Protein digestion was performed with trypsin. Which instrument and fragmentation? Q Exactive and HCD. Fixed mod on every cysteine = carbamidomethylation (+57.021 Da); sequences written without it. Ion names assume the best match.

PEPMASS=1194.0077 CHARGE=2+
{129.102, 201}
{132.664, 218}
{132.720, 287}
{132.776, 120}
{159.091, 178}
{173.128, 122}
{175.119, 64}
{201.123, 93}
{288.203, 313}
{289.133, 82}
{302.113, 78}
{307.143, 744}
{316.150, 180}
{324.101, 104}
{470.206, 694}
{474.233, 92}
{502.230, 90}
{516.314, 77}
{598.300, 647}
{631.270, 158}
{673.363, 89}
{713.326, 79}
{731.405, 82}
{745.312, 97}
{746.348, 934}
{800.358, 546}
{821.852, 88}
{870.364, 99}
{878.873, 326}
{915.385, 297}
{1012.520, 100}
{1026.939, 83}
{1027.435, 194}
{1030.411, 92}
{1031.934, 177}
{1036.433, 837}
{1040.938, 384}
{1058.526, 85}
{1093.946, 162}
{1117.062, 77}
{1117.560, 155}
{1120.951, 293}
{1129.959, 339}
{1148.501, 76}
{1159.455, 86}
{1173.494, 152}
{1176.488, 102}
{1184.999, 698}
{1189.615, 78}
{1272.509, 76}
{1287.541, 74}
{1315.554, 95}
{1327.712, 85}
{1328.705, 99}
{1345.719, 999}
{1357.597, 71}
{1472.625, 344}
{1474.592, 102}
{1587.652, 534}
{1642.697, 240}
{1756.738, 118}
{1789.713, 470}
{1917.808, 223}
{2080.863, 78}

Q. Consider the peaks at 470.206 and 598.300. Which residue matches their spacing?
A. Here the gap is 128.094, a match for lysine (K) with its residue mass of 128.095.

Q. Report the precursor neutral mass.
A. From (m/z − 1.00728) × 2 we get 2386.001 Da.

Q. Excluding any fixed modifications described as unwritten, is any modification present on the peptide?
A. No modifications to list.

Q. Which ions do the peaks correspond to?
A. 307.143 y2 +CK, 470.206 y3 +Y, 598.300 y4 +K, 713.326 y5 +D, 800.358 y6 +S, 915.385 y7 +D, 1030.411 y8 +D, 1159.455 y9 +E, 1315.554 y10 +R, 1642.697 y13 +PTE, 821.852 y13++, 1756.738 y14 +N, 878.873 y14++, 1036.433 y16++ +WE, 1093.946 y17++ +D, 201.123 b2 +SL, 316.150 b3 +D, 502.230 b4 +W, 631.270 b5 +E, 745.312 b6 +N, 1357.597 b11, 1472.625 b12 +D, 1587.652 b13 +D, 1789.713 b15 +SD, 1917.808 b16 +K, 2080.863 b17 +Y, 1040.938 b17++, 1120.951 b18++ +C, 129.102 y1-H2O, 289.133 y2-H2O, 870.364 y14-NH3++, 1027.435 y16-H2O++, 1031.934 b17-H2O++, 173.128 a2, 474.233 a4, 1184.999 p-H2O++, 302.113 internal DW, 324.101 internal YC, 159.091 imm W

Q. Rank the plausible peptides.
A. SLDWENPTEREDDSDKYCK (firm, 99%)